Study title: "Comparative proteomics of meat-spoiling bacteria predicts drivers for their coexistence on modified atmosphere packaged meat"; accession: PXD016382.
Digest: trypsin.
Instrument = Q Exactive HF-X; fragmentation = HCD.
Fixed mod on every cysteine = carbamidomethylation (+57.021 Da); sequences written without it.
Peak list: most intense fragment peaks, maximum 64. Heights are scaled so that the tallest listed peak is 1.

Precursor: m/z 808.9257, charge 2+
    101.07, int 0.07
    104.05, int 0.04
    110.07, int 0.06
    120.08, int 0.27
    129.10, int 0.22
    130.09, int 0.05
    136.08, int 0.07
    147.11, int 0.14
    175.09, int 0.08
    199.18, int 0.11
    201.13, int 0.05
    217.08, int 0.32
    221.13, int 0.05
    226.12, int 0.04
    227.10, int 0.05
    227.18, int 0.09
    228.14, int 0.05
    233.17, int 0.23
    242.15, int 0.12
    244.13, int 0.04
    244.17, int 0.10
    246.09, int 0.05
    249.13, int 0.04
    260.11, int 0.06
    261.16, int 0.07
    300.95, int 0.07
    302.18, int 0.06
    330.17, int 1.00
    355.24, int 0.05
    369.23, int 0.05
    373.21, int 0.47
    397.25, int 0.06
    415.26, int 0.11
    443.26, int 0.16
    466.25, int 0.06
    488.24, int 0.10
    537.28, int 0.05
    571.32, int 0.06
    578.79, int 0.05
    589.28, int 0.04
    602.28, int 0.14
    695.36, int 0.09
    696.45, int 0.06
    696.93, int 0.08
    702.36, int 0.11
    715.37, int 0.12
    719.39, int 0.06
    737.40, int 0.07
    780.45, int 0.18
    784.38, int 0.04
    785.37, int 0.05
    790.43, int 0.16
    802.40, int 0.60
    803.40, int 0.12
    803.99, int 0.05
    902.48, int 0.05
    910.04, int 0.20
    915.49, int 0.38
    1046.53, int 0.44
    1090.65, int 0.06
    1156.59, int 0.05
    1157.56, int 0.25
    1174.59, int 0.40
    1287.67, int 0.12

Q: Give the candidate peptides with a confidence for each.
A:
- TDLIQMISLNDPEK (confidence 0.99)

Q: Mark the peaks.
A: 147.11: y1, 373.21: y3, 488.24: y4, 602.28: y5, 715.37: y6, 802.40: y7, 915.49: y8, 1046.53: y9, 1174.59: y10, 1287.67: y11, 217.08: b2, 330.17: b3, 443.26: b4, 571.32: b5, 702.36: b6, 902.48: b8, 129.10: y1-H2O, 130.09: y1-NH3, 785.37: y7-NH3, 1156.59: y10-H2O, 1157.56: y10-NH3, 578.79: y10-H2O^2+, 302.18: a3, 415.26: a4, 199.18: int(LI-CO), 201.13: int(IS), 227.10: int(PE), 227.18: int(LI), 228.14: int(LN), 242.15: int(IQ), 260.11: int(QM), 355.24: int(LIQ), 101.07: imm Q, 104.05: imm M

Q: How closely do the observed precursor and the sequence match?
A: With a calculated m/z of 808.9136, the error comes to +14.9 ppm.

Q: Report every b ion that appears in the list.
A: b2, b3, b4, b5, b6 and b8.

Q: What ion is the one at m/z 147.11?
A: The peak at m/z 147.11 comes from y1, that is, the last residue (K), charge 1+.